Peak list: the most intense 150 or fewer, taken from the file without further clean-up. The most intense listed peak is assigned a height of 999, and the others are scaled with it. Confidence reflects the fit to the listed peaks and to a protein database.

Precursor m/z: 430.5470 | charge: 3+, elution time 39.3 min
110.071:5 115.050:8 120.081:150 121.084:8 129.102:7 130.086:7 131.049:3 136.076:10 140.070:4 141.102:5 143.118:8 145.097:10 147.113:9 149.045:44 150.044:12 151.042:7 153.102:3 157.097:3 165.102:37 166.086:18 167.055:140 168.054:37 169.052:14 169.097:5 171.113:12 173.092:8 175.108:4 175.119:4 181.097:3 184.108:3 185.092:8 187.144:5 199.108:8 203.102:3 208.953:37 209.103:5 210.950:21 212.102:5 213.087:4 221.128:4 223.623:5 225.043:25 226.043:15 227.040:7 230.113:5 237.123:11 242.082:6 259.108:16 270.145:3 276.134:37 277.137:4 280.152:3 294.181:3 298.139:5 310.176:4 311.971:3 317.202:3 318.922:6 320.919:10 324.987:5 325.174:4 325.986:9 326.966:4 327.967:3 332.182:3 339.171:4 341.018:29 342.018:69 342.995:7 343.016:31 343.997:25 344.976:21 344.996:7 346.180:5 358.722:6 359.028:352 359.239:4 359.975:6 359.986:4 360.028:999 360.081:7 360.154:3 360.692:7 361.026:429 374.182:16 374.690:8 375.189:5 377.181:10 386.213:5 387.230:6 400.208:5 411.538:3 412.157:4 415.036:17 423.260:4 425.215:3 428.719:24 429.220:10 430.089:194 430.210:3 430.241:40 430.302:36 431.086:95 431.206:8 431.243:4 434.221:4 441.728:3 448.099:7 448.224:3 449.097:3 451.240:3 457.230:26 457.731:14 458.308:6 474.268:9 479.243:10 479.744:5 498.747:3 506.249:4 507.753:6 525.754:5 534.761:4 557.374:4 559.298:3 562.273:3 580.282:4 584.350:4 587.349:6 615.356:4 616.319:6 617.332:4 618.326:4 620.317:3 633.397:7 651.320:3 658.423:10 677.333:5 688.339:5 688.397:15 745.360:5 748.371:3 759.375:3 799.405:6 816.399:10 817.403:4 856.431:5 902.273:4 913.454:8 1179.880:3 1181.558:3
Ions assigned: 166.086 -> y_1 +F | 237.123 -> y_2 +A | 374.182 -> y_3 +H | 616.319 -> y_4 +K(gg) | 745.360 -> y_5 +E | 816.399 -> y_6 +A | 913.454 -> y_7 +P | 457.230 -> y_7^2 | 507.753 -> y_8^2 +T | 276.134 -> b_2 +FQ | 377.181 -> b_3 +T | 448.224 -> y_7-H2O^2 | 498.747 -> y_8-H2O^2 | 259.108 -> b_2-NH3 | 360.154 -> b_3-NH3 | 110.071 -> Imm-H | 120.081 -> Imm-F | 121.084 -> Imm-F iso1 | 277.137 -> b_2 iso1 | 375.189 -> y_3 iso1 | 457.731 -> y_7^2 iso1 | 817.403 -> y_6 iso1
Sequences that fit: {"FQTPAEK(gg)HAF": 0.75, "other": 0.25}

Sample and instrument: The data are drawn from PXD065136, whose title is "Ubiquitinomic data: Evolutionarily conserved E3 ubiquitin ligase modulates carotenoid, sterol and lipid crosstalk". The sample analysed here came from Phaffia rhodozyma. Sample details: strain: CBS 6938; material: cells; time: 12 h culture; extract: K-ε-GG ubiquitin remnant peptide enrichment. For digestion, trypsin was used. Measured on Q Exactive HF-X (HCD).